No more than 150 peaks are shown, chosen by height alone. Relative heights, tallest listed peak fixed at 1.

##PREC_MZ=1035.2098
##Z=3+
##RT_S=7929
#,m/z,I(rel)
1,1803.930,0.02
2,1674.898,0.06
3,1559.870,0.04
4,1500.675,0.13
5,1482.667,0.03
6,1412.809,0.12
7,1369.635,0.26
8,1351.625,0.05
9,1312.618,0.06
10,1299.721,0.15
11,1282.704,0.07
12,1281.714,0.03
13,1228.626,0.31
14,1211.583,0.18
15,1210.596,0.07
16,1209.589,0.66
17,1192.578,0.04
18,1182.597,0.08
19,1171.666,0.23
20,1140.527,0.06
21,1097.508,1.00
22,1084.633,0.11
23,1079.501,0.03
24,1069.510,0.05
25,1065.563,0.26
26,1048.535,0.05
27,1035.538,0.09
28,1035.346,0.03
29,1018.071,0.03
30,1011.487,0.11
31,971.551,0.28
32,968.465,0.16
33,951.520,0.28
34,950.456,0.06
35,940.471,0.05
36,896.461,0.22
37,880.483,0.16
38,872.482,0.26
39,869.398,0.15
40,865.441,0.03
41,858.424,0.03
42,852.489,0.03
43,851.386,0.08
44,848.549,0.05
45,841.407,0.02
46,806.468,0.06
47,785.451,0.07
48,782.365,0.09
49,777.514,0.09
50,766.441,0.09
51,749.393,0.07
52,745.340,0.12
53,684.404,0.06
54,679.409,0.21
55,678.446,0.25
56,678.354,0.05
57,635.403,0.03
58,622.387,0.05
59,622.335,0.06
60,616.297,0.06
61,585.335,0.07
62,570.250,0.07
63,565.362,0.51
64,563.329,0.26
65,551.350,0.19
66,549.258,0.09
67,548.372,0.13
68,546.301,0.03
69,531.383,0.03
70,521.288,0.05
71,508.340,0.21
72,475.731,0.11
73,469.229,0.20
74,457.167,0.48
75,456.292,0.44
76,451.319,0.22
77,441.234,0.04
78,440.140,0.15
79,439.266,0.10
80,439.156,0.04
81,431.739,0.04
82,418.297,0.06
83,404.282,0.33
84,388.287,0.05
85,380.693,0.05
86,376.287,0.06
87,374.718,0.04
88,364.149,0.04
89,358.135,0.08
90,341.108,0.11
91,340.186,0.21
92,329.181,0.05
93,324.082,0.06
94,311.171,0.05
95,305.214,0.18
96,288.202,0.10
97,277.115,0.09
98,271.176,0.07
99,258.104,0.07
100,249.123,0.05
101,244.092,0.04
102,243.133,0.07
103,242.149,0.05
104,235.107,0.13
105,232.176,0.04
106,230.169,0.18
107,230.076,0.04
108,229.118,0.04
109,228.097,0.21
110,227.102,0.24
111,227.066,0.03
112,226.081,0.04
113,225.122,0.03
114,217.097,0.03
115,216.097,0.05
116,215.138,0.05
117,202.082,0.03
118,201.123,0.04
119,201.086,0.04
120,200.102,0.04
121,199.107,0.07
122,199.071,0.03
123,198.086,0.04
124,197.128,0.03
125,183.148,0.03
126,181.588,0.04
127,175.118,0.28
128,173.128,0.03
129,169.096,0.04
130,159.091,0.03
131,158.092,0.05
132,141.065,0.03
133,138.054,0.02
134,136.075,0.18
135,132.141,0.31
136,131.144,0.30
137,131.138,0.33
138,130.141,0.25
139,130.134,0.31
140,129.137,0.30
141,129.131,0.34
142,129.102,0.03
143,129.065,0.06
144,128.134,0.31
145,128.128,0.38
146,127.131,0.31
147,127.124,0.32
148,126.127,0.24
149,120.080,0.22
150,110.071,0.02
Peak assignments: [(120.080, "immonium F"), (126.127, "reporter ion"), (127.124, "reporter ion"), (127.131, "reporter ion"), (128.128, "reporter ion"), (128.134, "reporter ion"), (129.131, "reporter ion"), (129.137, "reporter ion"), (130.134, "reporter ion"), (130.141, "reporter ion"), (131.138, "reporter ion"), (131.144, "reporter ion"), (132.141, "reporter ion"), (305.214, "cleaved tag"), (340.186, "EIP internal"), (451.319, "y1"), (469.229, "EIPE internal"), (508.340, "y2"), (521.288, "b2"), (565.362, "y3"), (616.297, "PELEF internal"), (622.335, "b3"), (678.446, "y4"), (745.340, "PELEFE internal"), (777.514, "y5"), (782.365, "b4"), (841.407, "a5"), (848.549, "y6"), (851.386, "b5-H2O"), (869.398, "b5"), (940.471, "a6"), (950.456, "b6-H2O"), (968.465, "b6"), (1069.510, "a7"), (1079.501, "b7-H2O"), (1097.508, "b7"), (1192.578, "b8-H2O")]
Possible peptides:
  [TMTpro]-SETC[Carbamidomethyl]SVEIPELEFELGMAVLGGK[TMTpro]	near certain
Modifications: a TMTpro tag on the N-terminus, carbamidomethylation on C4 and a TMTpro tag on K23
Molecular formula: C124[13C]14H225N27[15N]4O44S2
Error: -1.2 ppm
Matched intensity: 41%
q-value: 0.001
Taxon: Mus musculus

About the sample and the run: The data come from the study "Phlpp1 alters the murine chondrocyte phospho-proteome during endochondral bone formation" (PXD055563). Sample: Mus musculus. The protein sample was treated with trypsin for digestion. Mass spectrometer used: Orbitrap Fusion Lumos.